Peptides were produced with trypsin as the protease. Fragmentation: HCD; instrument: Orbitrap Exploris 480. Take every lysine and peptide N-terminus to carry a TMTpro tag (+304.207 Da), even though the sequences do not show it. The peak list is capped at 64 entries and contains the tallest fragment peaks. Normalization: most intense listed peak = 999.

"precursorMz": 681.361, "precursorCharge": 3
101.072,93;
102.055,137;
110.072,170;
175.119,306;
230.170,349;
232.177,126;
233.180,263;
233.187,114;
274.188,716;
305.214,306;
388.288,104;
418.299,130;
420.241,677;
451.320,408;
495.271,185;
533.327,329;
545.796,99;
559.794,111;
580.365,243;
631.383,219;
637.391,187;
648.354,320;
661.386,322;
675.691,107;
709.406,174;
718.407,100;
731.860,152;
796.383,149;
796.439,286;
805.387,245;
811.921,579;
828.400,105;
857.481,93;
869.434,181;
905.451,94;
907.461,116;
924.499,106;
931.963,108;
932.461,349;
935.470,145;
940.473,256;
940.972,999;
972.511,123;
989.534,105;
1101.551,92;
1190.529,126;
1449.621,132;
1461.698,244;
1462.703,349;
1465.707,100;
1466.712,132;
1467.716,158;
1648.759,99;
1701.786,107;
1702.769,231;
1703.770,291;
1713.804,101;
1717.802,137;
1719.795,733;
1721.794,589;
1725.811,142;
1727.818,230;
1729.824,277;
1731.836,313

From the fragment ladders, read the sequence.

For precursor m/z 681.361 and charge 3+: neutral mass 2041.061 Da.

The y series goes from the C-terminus, and its starting value is water plus a proton (19.018):
y1 451.320: +432.302 = K(+304.21)
y2 580.365: +129.045 = E
y3 709.406: +129.041 = E
y4 796.439: +87.033 = S
y5 924.499: +128.060 = Q
From the last y ion up to MH+: 1117.57 = a stretch of undetermined residues

Start at 1.007 (a proton) and follow the b series from the N-terminus:
b1 420.241: +419.234 = D with the terminal +304.21
b2 533.327: +113.086 = L/I
b3 661.386: +128.059 = Q
b4 718.407: +57.021 = G
b6 989.534: +271.127 = a gap that may be D + R (this step gives no order)
b(n) 1462.703: +473.169 = a stretch of undetermined residues
Last b -> MH+ - H2O (whole peptide): 561.35 = a gap that may be E + K(+304.21) (this step gives no order)

The complement of y 924.499 lies 129.04 from b 989.534: E

Partial sequence: DLQG[271.127]EQSEEK. L = Leu or Ile.

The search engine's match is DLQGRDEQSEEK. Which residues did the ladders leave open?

The gap of 271.127 is RD, calculated 271.128.
Total: 2041.057 Da calculated, 2041.061 Da from the precursor.

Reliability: firm, 99%
Fragment assignments: 101.072 immonium Q; 102.055 immonium E; 305.214 tag ion; 420.241 b1; 451.320 y1; 495.271 b6++; 533.327 b2; 559.794 b7++; 580.365 y2; 661.386 b3; 675.691 p-NH3+++; 709.406 y3; 718.407 b4; 731.860 b10++; 796.383 b11++; 796.439 y4; 811.921 y11++; 857.481 b5-NH3; 924.499 y5; 972.511 b6-NH3; 989.534 b6; 1101.551 b7-NH3; 1462.703 b10